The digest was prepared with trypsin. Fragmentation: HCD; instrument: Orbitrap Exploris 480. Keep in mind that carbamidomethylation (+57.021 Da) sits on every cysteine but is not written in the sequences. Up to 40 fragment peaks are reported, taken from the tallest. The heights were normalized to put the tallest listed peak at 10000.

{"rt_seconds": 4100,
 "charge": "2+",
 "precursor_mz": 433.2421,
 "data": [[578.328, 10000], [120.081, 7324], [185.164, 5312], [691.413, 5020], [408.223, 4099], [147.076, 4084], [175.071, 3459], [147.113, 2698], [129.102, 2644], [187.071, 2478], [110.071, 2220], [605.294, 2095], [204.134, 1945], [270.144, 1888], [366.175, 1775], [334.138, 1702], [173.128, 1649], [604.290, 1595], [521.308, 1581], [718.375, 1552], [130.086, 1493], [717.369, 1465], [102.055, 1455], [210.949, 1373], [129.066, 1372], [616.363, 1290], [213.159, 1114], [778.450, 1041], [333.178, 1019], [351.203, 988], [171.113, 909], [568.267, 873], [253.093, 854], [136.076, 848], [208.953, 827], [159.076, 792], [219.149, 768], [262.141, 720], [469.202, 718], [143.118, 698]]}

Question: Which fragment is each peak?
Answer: 147.113 y1 +K | 204.134 y2 +G | 351.203 y3 +F | 408.223 y4 +G | 521.308 y5 +I | 578.328 y6 +G | 691.413 y7 +L | 778.450 y8 +S | 175.071 b2 +SS | 129.102 y1-18 | 130.086 y1-17 | 270.144 b3-18 | 147.076 a2 | 143.118 int(LG-28) | 171.113 int(LG) | 120.081 Imm-F

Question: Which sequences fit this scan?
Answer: SSLGIGFGK (0.99)

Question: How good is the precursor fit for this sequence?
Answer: By calculation the m/z is 433.2425, which means an error of -1.0 ppm.